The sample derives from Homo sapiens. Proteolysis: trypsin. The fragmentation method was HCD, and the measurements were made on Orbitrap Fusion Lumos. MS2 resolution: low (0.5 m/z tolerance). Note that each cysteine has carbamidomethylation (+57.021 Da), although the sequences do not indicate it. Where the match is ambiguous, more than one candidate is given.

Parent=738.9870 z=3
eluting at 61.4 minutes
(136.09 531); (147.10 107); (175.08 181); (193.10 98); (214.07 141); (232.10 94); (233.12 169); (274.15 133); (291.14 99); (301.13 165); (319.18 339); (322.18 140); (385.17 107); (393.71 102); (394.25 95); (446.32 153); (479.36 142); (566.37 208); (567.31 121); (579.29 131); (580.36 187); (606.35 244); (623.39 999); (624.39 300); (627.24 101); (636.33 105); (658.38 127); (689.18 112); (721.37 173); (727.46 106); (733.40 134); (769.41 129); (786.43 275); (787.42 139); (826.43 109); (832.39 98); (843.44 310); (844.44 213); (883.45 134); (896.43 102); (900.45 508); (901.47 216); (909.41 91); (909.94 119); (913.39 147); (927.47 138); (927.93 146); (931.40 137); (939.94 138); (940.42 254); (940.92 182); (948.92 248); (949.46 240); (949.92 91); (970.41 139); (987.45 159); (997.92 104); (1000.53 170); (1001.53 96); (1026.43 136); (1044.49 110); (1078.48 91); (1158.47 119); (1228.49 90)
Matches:
1. SSGSPYGGGYGSGGGSGGYGSR[+0.9840]RF (0.75)
2. SSGSPYGGGYGSGGGSGGYGSRR[+0.9840]F (0.10)
The doubt is over which residue is modified.
Species: Homo sapiens | Measured neutral mass: 2213.939 Da
Peak annotations (top candidate):
ion	m/z
immonium Y	136.09
a2	147.10
b2	175.08
b3-H2O	214.07
b3	232.10
a4	291.14
b4-H2O	301.13
b4	319.18
y2	322.18
y6(2+)	393.71
y3	479.36
y4	566.37
b6	579.29
y5	623.39
y5 M+1	624.39
b7	636.33
b16(2+)	658.38
y6-NH3	769.41
y6	786.43
y6 M+1	787.42
y7-NH3	826.43
y7	843.44
y7 M+1	844.44
y8-NH3	883.45
y8	900.45
y8 M+1	901.47
b10	913.39
y20(2+)	948.92
b11	970.41
y9	987.45
y10	1044.49
y12	1158.47
b15	1228.49